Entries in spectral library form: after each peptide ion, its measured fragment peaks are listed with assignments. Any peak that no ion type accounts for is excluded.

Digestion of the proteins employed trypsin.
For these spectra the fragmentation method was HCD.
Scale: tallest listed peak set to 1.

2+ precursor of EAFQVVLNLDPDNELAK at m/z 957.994
147.1125 | 0.07 y1
173.0922 | 0.05 a2
200.1391 | 0.16 y2-H2O
201.0870 | 0.14 b2
218.1499 | 0.05 y2
228.1342 | 0.22 internal-QV
276.1340 | 0.37 internal-FQ
327.1298 | 0.06 internal-PDN
327.2012 | 0.06 internal-QVV
330.1446 | 0.10 b3-H2O
331.2336 | 0.05 y3
341.2183 | 0.17 internal-LNL
347.1711 | 0.15 internal-AFQ
348.1522 | 0.09 b3
375.2038 | 0.07 internal-FQV
428.2173 | 0.04 internal-NELA
446.2374 | 0.06 internal-AFQV
456.1712 | 0.14 internal-PDNE
458.2034 | 0.17 b4-H2O
474.2739 | 0.04 internal-FQVV
476.2139 | 0.20 b4
547.2894 | 0.06 a5
557.2721 | 0.15 b5-H2O
569.2584 | 0.09 internal-PDNEL
574.3187 | 0.15 y5
575.2780 | 0.20 b5
657.3294 | 0.04 b6-NH3
674.3502 | 0.09 b6
769.3760 | 0.07 y7-NH3
786.3987 | 1.00 y7
901.4271 | 0.25 y8
1014.5155 | 0.14 y9
1111.5316 | 0.04 y10-NH3
1128.5531 | 0.27 y10
1224.6169 | 0.04 y11-NH3
1241.6378 | 0.35 y11
1340.7061 | 0.32 y12
1439.7679 | 0.09 y13
1440.7704 | 0.11 y13 M+1
ID confidence: secure

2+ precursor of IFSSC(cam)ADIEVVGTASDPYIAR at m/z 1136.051
175.1189 | 0.04 y1
233.1635 | 0.04 a2
246.1556 | 0.03 y2
261.1604 | 0.03 b2
319.1076 | 0.03 internal-SC(cam)A
347.1035 | 0.03 internal-C(cam)AD
457.2295 | 0.03 internal-DIEV
619.3557 | 1.00 y5
763.2968 | 0.09 b7-H2O
781.3214 | 0.05 b7
1023.4513 | 0.04 b9
1050.5270 | 0.39 y10
1149.5936 | 0.33 y11
1248.6650 | 0.13 y12
1249.6591 | 0.17 y12 M+1
1377.7112 | 0.31 y13
1490.7726 | 0.06 y14
1605.7969 | 0.04 y15
1606.8057 | 0.05 y15 M+1
ID confidence: secure

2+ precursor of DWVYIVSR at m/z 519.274
158.0940 | 0.01 y1-NH3
159.0914 | 0.05 immonium W
175.1188 | 0.12 y1
235.1439 | 0.04 internal-VY-CO
245.1238 | 0.08 y2-NH3
249.1592 | 0.07 internal-YI-CO
262.1508 | 0.05 y2
263.1378 | 0.08 internal-VY
274.1181 | 0.75 a2
277.1544 | 0.07 internal-YI
284.1017 | 0.23 b2-H2O
302.1130 | 0.62 b2
344.1938 | 0.07 y3-NH3
361.2186 | 0.11 y3
376.2235 | 0.05 internal-VYI
401.1814 | 0.08 b3
474.3033 | 0.25 y4
619.3580 | 0.03 y5-H2O
620.3439 | 0.01 y5-NH3
637.3658 | 1.00 y5
736.4338 | 0.72 y6
ID confidence: secure